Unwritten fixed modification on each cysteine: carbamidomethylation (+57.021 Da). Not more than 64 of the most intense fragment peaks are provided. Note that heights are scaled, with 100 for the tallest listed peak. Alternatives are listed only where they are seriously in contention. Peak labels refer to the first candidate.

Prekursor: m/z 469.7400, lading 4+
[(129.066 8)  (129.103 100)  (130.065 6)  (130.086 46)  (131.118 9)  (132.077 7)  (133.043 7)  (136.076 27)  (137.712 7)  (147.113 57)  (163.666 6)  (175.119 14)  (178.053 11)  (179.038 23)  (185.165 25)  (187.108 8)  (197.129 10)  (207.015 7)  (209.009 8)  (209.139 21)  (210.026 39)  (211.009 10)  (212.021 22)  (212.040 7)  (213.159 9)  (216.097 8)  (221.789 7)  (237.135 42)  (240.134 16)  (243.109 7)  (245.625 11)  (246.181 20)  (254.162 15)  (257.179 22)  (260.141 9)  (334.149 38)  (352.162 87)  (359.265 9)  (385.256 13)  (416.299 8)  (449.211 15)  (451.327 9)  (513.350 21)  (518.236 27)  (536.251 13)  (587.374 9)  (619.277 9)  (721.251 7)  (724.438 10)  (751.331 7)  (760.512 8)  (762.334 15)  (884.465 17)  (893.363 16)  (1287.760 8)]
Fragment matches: 129.103 -> y1-H2O, 130.086 -> y1-NH3, 133.043 -> imm(C(cam)), 147.113 -> y1, 185.165 -> int IV-CO, 209.139 -> a2, 213.159 -> int IV, 216.097 -> int TN, 237.135 -> b2, 243.109 -> int NQ, 246.181 -> y2, 334.149 -> b3-H2O, 352.162 -> b3, 359.265 -> y3, 449.211 -> b4, 518.236 -> b5-H2O, 536.251 -> b5, 587.374 -> y5, 619.277 -> b6-H2O, 724.438 -> y6, 751.331 -> b7, 884.465 -> y7
Top candidate: HVDPSTNQLCHLDIVK
Match confidence: near certain, 99%
Mods: only the fixed ones | Chemical formula: C80H130N24O26S | Theoretical neutral mass: 1874.9309 Da | Mass error: +0.0 ppm | Cleavages seen: 11 of 15 | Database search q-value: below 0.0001 | Order taken from the database: H1-V2, T6-N7, Q8-L9, L12-D13

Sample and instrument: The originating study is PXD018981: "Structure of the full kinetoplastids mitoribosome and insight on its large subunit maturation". The study's record names Leishmania tarentolae and Trypanosoma cruzi cruzi. Digested with trypsin. Instrument: Q Exactive (fragmentation by HCD).